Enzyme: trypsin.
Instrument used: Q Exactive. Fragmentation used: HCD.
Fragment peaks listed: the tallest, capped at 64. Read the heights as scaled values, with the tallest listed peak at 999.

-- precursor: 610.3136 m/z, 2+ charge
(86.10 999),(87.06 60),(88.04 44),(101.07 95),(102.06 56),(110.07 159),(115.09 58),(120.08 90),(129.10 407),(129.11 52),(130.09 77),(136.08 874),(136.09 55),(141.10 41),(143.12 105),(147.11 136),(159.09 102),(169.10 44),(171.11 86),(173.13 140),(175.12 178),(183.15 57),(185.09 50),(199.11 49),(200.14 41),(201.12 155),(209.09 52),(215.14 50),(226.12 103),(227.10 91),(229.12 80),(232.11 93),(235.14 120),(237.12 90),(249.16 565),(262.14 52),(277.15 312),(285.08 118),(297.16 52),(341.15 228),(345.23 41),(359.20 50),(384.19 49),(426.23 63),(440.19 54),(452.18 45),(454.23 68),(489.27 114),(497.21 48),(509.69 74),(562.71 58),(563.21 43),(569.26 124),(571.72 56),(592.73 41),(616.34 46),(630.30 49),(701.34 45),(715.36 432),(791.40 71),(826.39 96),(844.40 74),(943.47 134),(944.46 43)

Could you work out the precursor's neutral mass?
The expression (m/z − 1.00728) × 2 evaluates to 1218.613 Da.

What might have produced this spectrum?
IYVEPENIDK
Probability correct: 99%

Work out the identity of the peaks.
86.10: imm(L/I) | 87.06: imm(N) | 88.04: imm(D) | 102.06: imm(E) | 129.10: y1-H2O | 130.09: y1-NH3 | 136.08: imm(Y) | 147.11: y1 | 199.11: internal EP-CO | 201.12: internal VE-CO | 209.09: internal EP-H2O | 227.10: internal EP | 229.12: internal VE | 249.16: a2 | 262.14: y2 | 277.15: b2 | 341.15: internal PEN | 454.23: internal PENI | 489.27: y4 | 569.26: internal PENID | 715.36: y6 | 826.39: y7-H2O | 844.40: y7 | 943.47: y8

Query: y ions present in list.
y1, y2, y4, y6, y7 and y8.